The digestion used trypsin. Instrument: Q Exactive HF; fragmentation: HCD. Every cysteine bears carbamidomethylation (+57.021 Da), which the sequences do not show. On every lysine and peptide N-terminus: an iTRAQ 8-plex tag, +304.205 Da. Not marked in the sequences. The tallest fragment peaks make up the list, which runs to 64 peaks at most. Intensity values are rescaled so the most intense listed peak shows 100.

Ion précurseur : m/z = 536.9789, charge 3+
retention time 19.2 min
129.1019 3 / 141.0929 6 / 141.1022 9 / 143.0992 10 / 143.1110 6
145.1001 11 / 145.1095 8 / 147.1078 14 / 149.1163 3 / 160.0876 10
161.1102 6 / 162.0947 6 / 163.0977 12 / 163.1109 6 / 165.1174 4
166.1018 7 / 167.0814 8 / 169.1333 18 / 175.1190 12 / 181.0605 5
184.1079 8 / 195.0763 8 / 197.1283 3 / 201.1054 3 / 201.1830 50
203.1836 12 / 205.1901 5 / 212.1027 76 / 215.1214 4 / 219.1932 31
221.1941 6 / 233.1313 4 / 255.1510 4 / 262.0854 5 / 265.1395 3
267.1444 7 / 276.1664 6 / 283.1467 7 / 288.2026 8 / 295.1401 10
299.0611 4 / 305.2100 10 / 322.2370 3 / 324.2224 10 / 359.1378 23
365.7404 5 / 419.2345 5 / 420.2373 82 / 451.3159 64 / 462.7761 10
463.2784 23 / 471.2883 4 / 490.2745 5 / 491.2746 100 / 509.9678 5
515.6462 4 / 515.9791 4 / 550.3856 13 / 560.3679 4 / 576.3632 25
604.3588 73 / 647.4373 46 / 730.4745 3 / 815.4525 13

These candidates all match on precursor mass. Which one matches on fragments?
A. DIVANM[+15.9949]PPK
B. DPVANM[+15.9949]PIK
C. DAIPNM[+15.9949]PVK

C
The matched b and y ions number 2 for A, 2 for B and 8 for C.

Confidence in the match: 0.99
Peaks accounted for:
m/z 491.2746: b(2)
m/z 420.2373: b(1)
m/z 212.1027: int PN
m/z 604.3588: b(3)
m/z 451.3159: y(1)
m/z 647.4373: y(3)
m/z 576.3632: a(3)
m/z 359.1378: int PNM[+15.9949]
m/z 463.2784: a(2)
m/z 169.1333: int PV-CO
m/z 550.3856: y(2)
m/z 815.4525: b(5)
m/z 305.2100: intact tag
m/z 324.2224: y(3)++
m/z 184.1079: int PN-CO
m/z 262.0854: int NM[+15.9949]
m/z 515.9791: precursor-CH4SO+++ 13C
m/z 515.6462: precursor-CH4SO+++
m/z 197.1283: int PV
m/z 730.4745: y(4)-CH4SO